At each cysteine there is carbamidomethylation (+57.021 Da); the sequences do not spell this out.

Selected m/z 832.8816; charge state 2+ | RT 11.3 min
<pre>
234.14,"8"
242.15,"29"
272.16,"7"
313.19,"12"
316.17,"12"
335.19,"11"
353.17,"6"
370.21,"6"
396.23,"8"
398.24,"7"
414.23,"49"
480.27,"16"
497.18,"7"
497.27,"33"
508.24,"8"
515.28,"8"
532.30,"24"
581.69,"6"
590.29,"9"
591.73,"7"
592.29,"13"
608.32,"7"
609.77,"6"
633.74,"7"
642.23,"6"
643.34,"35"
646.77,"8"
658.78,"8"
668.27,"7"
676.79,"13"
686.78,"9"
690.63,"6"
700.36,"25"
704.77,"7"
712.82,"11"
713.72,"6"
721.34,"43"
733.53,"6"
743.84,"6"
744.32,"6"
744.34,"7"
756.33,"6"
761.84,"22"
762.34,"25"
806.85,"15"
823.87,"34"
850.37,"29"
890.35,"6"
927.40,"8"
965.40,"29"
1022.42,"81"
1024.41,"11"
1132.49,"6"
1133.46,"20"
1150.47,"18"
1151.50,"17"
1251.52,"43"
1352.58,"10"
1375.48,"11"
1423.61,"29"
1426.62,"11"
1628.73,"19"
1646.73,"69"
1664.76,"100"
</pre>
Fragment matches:
m/z 234.14: y2
m/z 242.15: b3
m/z 272.16: internal VAT
m/z 313.19: b4
m/z 335.19: y3
m/z 396.23: b5-18
m/z 414.23: b5
m/z 497.27: b6-18
m/z 515.28: b6
m/z 592.29: y6
m/z 643.34: b7
m/z 668.27: y13-17^2+
m/z 676.79: y13^2+
m/z 700.36: b8
m/z 721.34: y7
m/z 761.84: y15^2+
m/z 762.34: y15^2+ isotope
m/z 823.87: p-18^2+
m/z 850.37: y8
m/z 927.40: b10-17
m/z 965.40: y9
m/z 1022.42: y10
m/z 1132.49: y11-18
m/z 1133.46: y11-17
m/z 1150.47: y11
m/z 1251.52: y12
m/z 1352.58: y13
m/z 1423.61: y14
m/z 1664.76: p
Assignment: AAVATTQGDEEGAETSK
Chance of being right: 99%
Other candidates: none in contention
Formula: C66H109N19O31 | Monoisotopic mass: 1663.7537 Da | Precursor mass error: -3.0 ppm | Share of listed intensity explained: 66% | Backbone bonds with an ion: 12 of 16 | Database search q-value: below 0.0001 | Observed mass: 1663.749 Da | Residues whose order the peaks leave open: G12-E14, S16-K17

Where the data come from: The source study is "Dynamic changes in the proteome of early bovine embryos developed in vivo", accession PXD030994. Derived from Bos taurus. Enzyme: trypsin. The spectra were recorded on timsTOF Pro.